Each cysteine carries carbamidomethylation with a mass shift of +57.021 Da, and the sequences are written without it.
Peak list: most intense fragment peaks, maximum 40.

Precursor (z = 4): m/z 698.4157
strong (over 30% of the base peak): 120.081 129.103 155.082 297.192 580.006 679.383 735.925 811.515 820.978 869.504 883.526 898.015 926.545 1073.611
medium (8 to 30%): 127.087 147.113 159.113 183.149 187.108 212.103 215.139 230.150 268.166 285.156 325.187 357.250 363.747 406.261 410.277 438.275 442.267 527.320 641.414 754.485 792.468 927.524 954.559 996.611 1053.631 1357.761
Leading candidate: TKKPLSVELGPGILGNIFDGIQRPLK
Match probability: 99%
PTMs: none | Error: +6.1 ppm | Bond coverage: 15 of 25 | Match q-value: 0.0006 | Protein: V-type proton ATPase catalytic subunit A (LOC100842214, I1GVU2) | Position in protein: 83-108
Assignments: y16 2+ (869.504) | y13 2+ (735.925) | y1-H2O (129.103) | y17 2+ (898.015) | y7 (811.515) | y12 2+ (679.383) | y16 3+ (580.006) | y9 (1073.611) | y15 2+ (820.978) | GP internal (155.082) | imm. F (120.081) | b8 (883.526) | y8 (926.545) | LGP internal (268.166) | b10 (1053.631) | b2 (230.150) | y12 (1357.761) | SV-CO internal (159.113) | y5 (641.414) | y14 2+ (792.468) | b8 2+ (442.267) | y3 (357.250) | y18 2+ (954.559) | LGPG internal (325.187) | GP-CO internal (127.087) | LGN internal (285.156) | GPG internal (212.103) | y1 (147.113) | b7 (754.485) | SV internal (187.108) | b9 (996.611) | b4-NH3 (438.275) | y7 2+ (406.261) | b10 2+ (527.320)

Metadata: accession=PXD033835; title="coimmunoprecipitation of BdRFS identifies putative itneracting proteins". The specimen is from Brachypodium distachyon. Sample details: material: leaf; health: healthy; extract: co-immunoprecipitation eluate, in-gel trypsin digest. Protease used: trypsin. Measured on Q Exactive HF (HCD).